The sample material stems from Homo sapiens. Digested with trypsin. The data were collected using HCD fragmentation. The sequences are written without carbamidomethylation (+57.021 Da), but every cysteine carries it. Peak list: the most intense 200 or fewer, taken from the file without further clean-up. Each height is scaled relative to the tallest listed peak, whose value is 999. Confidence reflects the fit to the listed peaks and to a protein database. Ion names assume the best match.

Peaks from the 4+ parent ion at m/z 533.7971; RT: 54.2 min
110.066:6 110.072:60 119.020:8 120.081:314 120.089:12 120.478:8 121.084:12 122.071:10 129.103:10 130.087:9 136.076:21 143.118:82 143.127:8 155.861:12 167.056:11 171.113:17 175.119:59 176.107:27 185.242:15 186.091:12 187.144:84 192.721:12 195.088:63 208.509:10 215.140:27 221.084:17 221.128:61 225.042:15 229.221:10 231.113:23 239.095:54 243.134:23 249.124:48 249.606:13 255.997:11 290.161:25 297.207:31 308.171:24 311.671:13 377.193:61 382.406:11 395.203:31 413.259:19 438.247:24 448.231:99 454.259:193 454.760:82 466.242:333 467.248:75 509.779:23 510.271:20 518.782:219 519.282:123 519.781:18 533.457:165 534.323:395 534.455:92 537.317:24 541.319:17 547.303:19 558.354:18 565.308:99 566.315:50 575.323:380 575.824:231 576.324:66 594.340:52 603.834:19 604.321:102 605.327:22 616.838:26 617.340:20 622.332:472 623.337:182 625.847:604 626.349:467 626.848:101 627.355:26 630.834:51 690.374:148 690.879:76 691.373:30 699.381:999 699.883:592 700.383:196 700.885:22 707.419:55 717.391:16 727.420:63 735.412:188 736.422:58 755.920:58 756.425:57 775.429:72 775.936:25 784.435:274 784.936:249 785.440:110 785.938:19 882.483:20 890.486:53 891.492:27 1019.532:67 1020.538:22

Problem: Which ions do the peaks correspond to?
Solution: 110.072 -> immonium H, 120.081 -> immonium F, 121.084 -> immonium F 13C, 136.076 -> immonium Y, 143.118 -> GL-CO internal, 171.113 -> GL internal, 175.119 -> y1, 187.144 -> TL-CO internal, 195.088 -> b2, 215.140 -> TL internal, 221.128 -> FT-CO internal, 231.113 -> FT-H2O internal, 243.134 -> LE internal, 249.124 -> FT internal, 290.161 -> b3-H2O, 308.171 -> b3, 311.671 -> b7²⁺, 377.193 -> b4-H2O, 395.203 -> b4, 413.259 -> y3-NH3, 438.247 -> a5, 448.231 -> b5-H2O, 454.259 -> y7²⁺, 454.760 -> y7²⁺ 13C, 466.242 -> b5, 467.248 -> b5 13C, 509.779 -> y8-H2O²⁺, 510.271 -> y8-NH3²⁺, 518.782 -> y8²⁺, 519.282 -> y8²⁺ 13C, 519.781 -> y8²⁺ 13C2, 537.317 -> a6, 541.319 -> y4-NH3, 547.303 -> b6-H2O, 558.354 -> y4, 565.308 -> b6, 566.315 -> b6 13C, 575.323 -> y9²⁺, 575.824 -> y9²⁺ 13C, 576.324 -> y9²⁺ 13C2, 594.340 -> a7, 604.321 -> b7-H2O, 605.327 -> b7-H2O 13C, 616.838 -> y10-H2O²⁺, 617.340 -> y10-H2O²⁺ 13C, 622.332 -> b7, 623.337 -> b7 13C, 625.847 -> y10²⁺, 626.349 -> y10²⁺ 13C, 626.848 -> y10²⁺ 13C2, 690.374 -> y11-H2O²⁺, 690.879 -> y11-H2O²⁺ 13C, 699.381 -> y11²⁺, 699.883 -> y11²⁺ 13C, 700.383 -> y11²⁺ 13C2, 700.885 -> y11²⁺ 13C3, 707.419 -> a8, 727.420 -> y6-NH3, 735.412 -> b8, 736.422 -> b8 13C, 755.920 -> y12²⁺, 756.425 -> y12²⁺ 13C, 775.429 -> y13-H2O²⁺, 775.936 -> y13-H2O²⁺ 13C, 784.435 -> y13²⁺, 784.936 -> y13²⁺ 13C, 785.440 -> y13²⁺ 13C2, 785.938 -> y13²⁺ 13C3, 882.483 -> b9, 890.486 -> y7-NH3, 891.492 -> y7-NH3 13C, 1019.532 -> y8-NH3, 1020.538 -> y8-NH3 13C

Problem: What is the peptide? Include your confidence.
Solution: HGLSAVGIFTLEYSVQRVR (prob. 0.99)

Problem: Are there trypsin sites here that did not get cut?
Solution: It contains 1, located after R17.

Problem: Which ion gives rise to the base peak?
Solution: The ion y11²⁺ gives the peak at m/z 699.381; it corresponds to the last 11 residues (FTLEYSVQRVR), charge 2+.

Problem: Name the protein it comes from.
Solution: Rho GTPase-activating protein 36 (ARHGAP36, Q6ZRI8), residues 249 to 267.